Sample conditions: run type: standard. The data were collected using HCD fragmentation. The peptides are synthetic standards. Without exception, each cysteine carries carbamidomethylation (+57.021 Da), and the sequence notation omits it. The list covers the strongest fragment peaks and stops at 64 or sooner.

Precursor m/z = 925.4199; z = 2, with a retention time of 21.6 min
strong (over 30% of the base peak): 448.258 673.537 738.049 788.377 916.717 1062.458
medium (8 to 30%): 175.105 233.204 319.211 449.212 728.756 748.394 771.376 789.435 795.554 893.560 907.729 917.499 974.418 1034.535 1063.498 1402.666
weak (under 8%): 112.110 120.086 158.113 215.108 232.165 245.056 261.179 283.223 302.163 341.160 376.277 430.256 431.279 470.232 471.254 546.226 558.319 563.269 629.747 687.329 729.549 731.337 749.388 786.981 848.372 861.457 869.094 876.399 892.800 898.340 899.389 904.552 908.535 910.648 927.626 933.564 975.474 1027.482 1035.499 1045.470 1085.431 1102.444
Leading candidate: LFDESRQGEPQDESGR
Assignment confidence: weak
Precursor neutral mass: 1848.825 Da
Matched peaks: 974.418 y9 | 1085.431 y10-NH3 | 546.226 y5-NH3 | 899.389 y8-H2O | 1045.470 b9-NH3 | 731.337 b6-NH3